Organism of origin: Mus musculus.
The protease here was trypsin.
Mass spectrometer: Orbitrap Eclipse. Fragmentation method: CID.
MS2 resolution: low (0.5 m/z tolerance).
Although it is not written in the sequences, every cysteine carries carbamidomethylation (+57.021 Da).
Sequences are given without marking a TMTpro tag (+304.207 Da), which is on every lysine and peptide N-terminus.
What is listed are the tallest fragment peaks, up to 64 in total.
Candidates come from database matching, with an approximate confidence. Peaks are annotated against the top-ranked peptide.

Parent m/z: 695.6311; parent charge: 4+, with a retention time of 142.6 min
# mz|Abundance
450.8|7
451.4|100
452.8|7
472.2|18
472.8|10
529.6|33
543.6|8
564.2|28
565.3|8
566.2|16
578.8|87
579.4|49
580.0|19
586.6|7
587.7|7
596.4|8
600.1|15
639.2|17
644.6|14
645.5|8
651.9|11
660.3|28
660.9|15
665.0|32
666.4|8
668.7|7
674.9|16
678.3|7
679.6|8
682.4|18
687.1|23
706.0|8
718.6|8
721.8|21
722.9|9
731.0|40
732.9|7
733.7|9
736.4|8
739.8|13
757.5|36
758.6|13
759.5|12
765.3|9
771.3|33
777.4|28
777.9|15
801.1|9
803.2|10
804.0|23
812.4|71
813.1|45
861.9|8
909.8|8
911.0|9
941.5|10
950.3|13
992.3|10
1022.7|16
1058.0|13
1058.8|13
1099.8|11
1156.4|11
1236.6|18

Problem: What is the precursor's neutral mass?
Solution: Result 2778.495 Da; calc: (m/z − 1.00728) × 4.

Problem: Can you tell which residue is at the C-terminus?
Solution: The residue is lysine (K).

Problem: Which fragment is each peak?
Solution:
* 451.4 = y(1)
* 564.2 = y(2)
* 665.0 = y(3)
* 736.4 = y(4)
* 731.0 = y(10)(2+)
* 812.4 = y(11)(2+)
* 861.9 = y(12)(2+)
* 757.5 = b(4)
* 578.8 = b(7)(2+)
* 1022.7 = b(14)(2+)
* 1058.0 = b(15)(2+)
* 565.3 = y(2) isotope
* 758.6 = b(4) isotope

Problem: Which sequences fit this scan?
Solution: LILLWNVYGDCDNYATLK (99%)